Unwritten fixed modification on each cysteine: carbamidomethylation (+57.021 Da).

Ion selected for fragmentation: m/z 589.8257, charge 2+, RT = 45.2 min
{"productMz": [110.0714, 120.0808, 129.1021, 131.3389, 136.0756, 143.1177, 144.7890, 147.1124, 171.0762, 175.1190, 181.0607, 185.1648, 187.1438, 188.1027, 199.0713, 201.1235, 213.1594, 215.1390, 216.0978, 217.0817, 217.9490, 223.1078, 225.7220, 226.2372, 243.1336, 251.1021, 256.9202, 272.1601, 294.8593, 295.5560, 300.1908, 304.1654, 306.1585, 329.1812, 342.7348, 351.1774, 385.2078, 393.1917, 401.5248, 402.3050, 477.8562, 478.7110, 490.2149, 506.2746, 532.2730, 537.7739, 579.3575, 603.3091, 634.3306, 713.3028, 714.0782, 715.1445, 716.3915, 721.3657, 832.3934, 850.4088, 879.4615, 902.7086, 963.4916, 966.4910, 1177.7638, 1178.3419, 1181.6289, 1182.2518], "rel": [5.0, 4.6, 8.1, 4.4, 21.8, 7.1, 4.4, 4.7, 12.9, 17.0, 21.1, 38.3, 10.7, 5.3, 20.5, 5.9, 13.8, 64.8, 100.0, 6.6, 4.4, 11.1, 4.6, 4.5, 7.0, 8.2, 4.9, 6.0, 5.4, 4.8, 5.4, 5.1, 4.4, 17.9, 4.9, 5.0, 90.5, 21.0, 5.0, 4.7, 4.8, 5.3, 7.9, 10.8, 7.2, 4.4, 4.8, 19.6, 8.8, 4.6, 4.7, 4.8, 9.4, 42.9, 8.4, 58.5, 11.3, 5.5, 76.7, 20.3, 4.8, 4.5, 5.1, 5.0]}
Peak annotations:
y1 +K 147.1124
y5 532.2730
y6 +A 603.3091
y7 +I 716.3915
y8 +Y 879.4615
y9 +S 966.4910
b2 +LV 213.1594
b3 +S 300.1908
y1-H2O 129.1021
y2-NH3 201.1235
a2 185.1648
immonium Y 136.0756
Proposed peptides:
- LVSYIAAQDAK (0.90)
Formula: C53H87N13O17 | Monoisotopic mass: 1177.6343 Da | Error: +2.2 ppm | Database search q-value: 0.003 | Measured neutral mass: 1177.637 Da

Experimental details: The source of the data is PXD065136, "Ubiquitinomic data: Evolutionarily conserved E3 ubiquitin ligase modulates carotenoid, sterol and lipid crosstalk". The sample comes from Phaffia rhodozyma. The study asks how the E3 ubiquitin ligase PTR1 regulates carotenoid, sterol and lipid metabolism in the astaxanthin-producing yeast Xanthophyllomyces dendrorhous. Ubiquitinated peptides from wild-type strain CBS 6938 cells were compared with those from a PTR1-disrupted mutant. Sample conditions: strain: CBS 6938; genotype: wild type; material: cells; time: 12 h culture; extract: K-ε-GG ubiquitin remnant peptide enrichment. The enzyme used for digestion was trypsin. Run on Q Exactive HF-X, fragmented with HCD.